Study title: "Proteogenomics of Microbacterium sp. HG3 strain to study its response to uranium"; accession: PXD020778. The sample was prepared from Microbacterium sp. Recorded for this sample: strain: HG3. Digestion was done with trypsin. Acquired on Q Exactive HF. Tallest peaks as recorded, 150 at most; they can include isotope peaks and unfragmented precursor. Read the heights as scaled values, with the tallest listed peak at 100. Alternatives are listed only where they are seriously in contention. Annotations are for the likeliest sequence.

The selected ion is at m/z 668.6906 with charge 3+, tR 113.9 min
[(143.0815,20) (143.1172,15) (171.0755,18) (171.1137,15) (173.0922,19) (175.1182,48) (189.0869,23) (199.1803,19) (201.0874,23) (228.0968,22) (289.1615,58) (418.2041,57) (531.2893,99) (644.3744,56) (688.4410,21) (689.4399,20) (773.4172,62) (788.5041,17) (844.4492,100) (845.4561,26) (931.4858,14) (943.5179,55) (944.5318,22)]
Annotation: int. AA = 143.0815 | int. GL-CO = 143.1172 | b2-H2O = 171.0755 | int. GL = 171.1137 | int. TA = 173.0922 | y1 = 175.1182 | b2 = 189.0869 | int. AE = 201.0874 | b3-H2O = 228.0968 | y2 = 289.1615 | y3 = 418.2041 | y4 = 531.2893 | y5 = 644.3744 | y6 = 773.4172 | y7 = 844.4492 | y7 isotope = 845.4561 | y8 = 943.5179
Candidates:
* STGLTAATASSLVAELIENR - good
PTMs: none; Chemical formula: C84H146N24O32; Calculated monoisotopic mass: 2003.0535 Da; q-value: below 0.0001